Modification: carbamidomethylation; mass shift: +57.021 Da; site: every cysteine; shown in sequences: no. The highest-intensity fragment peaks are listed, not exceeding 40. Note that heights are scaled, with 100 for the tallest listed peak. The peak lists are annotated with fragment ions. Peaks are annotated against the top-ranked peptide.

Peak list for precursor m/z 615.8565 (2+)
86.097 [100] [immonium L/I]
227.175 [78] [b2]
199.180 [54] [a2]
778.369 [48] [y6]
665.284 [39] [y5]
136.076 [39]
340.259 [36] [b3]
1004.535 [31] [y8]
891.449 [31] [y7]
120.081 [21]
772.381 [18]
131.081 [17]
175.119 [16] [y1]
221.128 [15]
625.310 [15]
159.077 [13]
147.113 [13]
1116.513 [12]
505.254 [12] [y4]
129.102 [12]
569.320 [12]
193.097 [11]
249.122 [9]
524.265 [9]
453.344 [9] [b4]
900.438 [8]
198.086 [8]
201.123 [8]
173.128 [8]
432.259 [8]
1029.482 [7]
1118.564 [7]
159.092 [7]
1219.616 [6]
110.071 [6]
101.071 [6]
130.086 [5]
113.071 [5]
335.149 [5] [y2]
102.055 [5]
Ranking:
1. LLLLLCAVCR 0.99
Mods: only the fixed ones | Formula: C54H99N15O13S2 | Mass error: -0.3 ppm | Share of listed intensity explained: 60% | Protein: Mitochondrial dynamics protein MID49 (MIEF2, Q96C03) | Precursor neutral mass: 1229.698 Da

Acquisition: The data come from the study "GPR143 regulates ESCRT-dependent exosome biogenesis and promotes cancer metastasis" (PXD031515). Sample organism: Homo sapiens. Data were collected on Q Exactive.